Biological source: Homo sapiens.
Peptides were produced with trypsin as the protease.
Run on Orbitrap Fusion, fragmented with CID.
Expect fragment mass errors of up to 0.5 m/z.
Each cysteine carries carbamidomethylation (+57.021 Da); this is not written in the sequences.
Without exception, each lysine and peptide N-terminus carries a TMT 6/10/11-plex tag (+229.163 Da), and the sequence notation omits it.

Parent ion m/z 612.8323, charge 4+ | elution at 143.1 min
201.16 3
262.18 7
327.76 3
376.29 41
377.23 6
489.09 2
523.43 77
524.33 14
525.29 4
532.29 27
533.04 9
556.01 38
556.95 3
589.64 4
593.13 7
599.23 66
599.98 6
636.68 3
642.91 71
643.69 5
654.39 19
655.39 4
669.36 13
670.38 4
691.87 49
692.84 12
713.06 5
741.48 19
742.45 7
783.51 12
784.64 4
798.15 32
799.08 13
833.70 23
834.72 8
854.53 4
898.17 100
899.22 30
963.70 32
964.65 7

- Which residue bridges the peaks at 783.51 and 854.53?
  The match is alanine (A): gap 71.02, residue mass 71.04.

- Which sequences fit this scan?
  MDFKEDLSGIAEMFK
Confidence: 0.99
Also possible: n/a

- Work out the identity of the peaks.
  y2++ 262.18, y3++ 327.76, y1+ 376.29, y1+ 13C 377.23, y2+ 523.43, y2+ 13C 524.33, y3+ 654.39, y3+ 13C 655.39, b7++ 669.36, b8++ 713.06, b9++ 741.48, y4+ 783.51, y4+ 13C 784.64, b10++ 798.15, b11++ 833.70, y5+ 854.53, b12++ 898.17, b13++ 963.70